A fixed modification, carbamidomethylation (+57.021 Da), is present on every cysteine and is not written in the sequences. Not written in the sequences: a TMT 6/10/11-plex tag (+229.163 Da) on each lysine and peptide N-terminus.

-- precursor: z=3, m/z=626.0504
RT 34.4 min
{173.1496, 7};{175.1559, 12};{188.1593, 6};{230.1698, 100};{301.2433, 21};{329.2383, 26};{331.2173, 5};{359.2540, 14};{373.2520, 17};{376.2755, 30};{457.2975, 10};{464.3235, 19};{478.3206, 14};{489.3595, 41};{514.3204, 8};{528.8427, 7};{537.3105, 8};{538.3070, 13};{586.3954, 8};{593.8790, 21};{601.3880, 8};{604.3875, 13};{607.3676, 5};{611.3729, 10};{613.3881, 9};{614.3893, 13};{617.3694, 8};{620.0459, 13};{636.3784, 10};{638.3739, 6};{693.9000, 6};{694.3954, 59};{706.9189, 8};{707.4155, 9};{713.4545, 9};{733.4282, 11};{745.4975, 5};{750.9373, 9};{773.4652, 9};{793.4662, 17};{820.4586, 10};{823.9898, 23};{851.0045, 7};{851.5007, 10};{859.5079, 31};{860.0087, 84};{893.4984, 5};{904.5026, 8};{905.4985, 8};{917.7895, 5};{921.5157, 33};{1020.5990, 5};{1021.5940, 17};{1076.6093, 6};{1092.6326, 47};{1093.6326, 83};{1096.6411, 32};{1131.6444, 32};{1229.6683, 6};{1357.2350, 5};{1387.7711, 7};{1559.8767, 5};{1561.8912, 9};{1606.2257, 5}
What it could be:
1) TGKPITSEDIK, 99%
Modified residues: only the fixed ones
Matched intensity: 37%
Bond coverage: 8 of 10
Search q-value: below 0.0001
Identified fragments:
mz,ion
230.1698,intact tag
694.3954,b9^2
489.3595,y2
921.5157,y6
1131.6444,y8
376.2755,y1
373.2520,b3^2
478.3206,b5^2
604.3875,y3
620.0459,precursor-18^3
733.4282,y4
820.4586,y5
750.9373,b10^2
773.4652,y10^2
528.8427,b6^2
1387.7711,b9
331.2173,b1
745.4975,b3

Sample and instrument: organism=Felis catus. The digest was prepared with trypsin. The instrument used was Orbitrap Fusion Lumos.